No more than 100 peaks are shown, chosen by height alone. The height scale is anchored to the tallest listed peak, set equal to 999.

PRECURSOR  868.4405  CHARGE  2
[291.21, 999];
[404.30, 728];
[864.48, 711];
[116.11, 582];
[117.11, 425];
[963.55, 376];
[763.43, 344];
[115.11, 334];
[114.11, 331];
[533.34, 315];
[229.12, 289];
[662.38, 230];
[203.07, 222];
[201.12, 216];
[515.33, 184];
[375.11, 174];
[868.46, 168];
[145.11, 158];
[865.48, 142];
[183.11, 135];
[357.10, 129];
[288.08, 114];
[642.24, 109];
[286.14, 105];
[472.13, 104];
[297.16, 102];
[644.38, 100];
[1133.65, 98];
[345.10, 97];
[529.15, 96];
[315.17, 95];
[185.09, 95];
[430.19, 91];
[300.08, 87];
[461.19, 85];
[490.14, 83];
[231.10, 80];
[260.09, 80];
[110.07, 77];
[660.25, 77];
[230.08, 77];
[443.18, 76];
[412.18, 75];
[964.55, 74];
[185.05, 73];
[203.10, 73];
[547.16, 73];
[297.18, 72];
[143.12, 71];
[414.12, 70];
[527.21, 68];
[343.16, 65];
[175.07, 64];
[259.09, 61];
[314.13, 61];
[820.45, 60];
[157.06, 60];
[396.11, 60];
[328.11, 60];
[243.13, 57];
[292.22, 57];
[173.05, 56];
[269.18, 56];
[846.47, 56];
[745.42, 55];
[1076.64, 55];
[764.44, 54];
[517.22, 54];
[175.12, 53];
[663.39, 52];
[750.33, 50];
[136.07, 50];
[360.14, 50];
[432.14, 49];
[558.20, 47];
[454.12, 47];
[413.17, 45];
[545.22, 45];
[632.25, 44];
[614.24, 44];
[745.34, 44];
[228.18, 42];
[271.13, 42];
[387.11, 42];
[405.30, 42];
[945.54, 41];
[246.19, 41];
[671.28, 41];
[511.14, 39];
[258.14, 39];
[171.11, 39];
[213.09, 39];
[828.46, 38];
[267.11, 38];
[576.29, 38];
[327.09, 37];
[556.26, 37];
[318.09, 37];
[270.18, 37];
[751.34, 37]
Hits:
  IDSDGDGLVTTEELK(itraq4), near certain
Modifications: an iTRAQ 4-plex tag on K15
Calculated mass: 1734.8645 Da
Mass error: +1.1 ppm
Intensity explained: 76%
Backbone bonds with an ion: 10 of 14
Organism: Mus musculus
Precursor neutral mass: 1734.866 Da
Order not shown by the fragments: I1-D2, S3-D6
Annotated peaks: 114.11 = reporter ion, 115.11 = reporter ion, 116.11 = reporter ion, 117.11 = reporter ion, 143.12 = int(GL-CO), 145.11 = whole tag, 171.11 = int(GL), 173.05 = int(DG), 175.07 = int(DS-CO), 185.05 = int(DS-H2O), 185.09 = int(TT-H2O), 201.12 = a2, 203.07 = int(DS), 203.10 = int(TT), 213.09 = int(TE-H2O), 229.12 = b2, 230.08 = int(GDG), 231.10 = int(TE), 243.13 = int(EL), 259.09 = int(EE), 260.09 = int(SDG), 270.18 = int(GLV), 286.14 = int(DGL), 288.08 = int(DGD), 291.21 = y1, 292.22 = y1 isotope, 300.08 = int(DSD-H2O), 318.09 = int(DSD), 343.16 = int(GDGL), 345.10 = int(DGDG), 360.14 = int(TEE), 375.11 = int(DSDG), 404.30 = y2, 405.30 = y2 isotope, 413.17 = b4-H2O, 461.19 = int(TTEE), 515.33 = y3-H2O, 533.34 = y3, 632.25 = a7, 642.24 = b7-H2O, 644.38 = y4-H2O, 660.25 = b7, 662.38 = y4, 663.39 = y4 isotope, 745.42 = y5-H2O, 763.43 = y5, 764.44 = y5 isotope, 846.47 = y6-H2O, 864.48 = y6, 865.48 = y6 isotope, 945.54 = y7-H2O, 963.55 = y7, 964.55 = y7 isotope, 1076.64 = y8, 1133.65 = y9

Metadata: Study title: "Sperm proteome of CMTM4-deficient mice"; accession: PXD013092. Sample organism: Mus musculus. Experimental condition: material: sperm; itraq mix: Cmtm4 knockout and wild type. Digested with trypsin. The measurements were made on Q Exactive.